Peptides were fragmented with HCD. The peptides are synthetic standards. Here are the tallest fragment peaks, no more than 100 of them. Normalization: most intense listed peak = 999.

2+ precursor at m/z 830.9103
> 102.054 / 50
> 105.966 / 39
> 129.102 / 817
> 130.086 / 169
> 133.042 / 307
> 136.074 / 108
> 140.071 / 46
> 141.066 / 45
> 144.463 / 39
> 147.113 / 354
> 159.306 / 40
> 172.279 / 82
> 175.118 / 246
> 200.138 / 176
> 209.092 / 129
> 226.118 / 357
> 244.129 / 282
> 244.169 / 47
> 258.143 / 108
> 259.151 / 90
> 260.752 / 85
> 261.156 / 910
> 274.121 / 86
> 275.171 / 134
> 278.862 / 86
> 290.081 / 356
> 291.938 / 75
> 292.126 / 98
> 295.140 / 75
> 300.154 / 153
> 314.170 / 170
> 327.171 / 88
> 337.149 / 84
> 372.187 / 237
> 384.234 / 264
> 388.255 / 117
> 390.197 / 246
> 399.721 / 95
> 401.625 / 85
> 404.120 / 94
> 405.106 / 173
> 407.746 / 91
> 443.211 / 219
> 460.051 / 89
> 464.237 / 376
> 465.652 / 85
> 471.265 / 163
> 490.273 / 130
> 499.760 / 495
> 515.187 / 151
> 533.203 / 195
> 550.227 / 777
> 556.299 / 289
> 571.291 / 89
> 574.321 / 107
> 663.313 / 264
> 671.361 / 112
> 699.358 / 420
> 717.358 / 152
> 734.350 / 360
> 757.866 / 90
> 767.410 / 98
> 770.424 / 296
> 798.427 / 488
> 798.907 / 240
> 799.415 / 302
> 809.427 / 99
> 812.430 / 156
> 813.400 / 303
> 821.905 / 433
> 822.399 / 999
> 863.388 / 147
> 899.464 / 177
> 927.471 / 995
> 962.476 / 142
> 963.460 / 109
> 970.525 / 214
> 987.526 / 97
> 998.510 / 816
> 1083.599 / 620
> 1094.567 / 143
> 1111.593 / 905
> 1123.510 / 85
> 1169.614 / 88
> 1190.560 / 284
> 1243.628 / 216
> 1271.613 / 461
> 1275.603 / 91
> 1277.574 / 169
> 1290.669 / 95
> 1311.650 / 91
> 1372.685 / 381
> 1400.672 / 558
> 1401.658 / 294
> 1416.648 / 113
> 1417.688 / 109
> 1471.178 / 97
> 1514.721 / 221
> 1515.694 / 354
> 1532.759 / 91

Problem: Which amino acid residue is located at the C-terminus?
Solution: K, that is, lysine.

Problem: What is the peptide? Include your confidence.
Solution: NLRSPMVEALC(+57.02)ENK [confident]

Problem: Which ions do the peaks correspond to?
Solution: 102.054 immonium E | 129.102 y1-H2O+ | 130.086 y1-NH3+ | 133.042 immonium C(cam) | 147.113 y1+ | 200.138 a2+ | 244.129 y2-NH3+ | 261.156 y2+ | 274.121 internal-LC(+57.02) | 290.081 internal-C(+57.02)E | 300.154 internal-VEA | 314.170 internal-EAL | 372.187 y3-H2O+ | 384.234 b3+ | 390.197 y3+ | 399.721 b7++ | 464.237 b8++ | 471.265 b4+ | 499.760 b9++ | 533.203 y4-NH3+ | 550.227 y4+ | 556.299 b10++ | 663.313 y5+ | 671.361 a6+ | 699.358 b6+ | 717.358 y12++ | 734.350 y6+ | 757.866 b13++ | 798.427 b7+ | 821.905 parent-H2O++ | 822.399 parent-NH3++ | 863.388 y7+ | 927.471 b8+ | 962.476 y8+ | 998.510 b9+ | 1083.599 a10+ | 1094.567 b10-NH3+ | 1111.593 b10+ | 1190.560 y10+ | 1243.628 a11+ | 1271.613 b11+ | 1277.574 y11+ | 1400.672 b12+ | 1416.648 y12-NH3+ | 1514.721 b13+

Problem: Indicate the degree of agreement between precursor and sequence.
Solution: The calculated value is m/z 830.9109, and the resulting error is -0.7 ppm.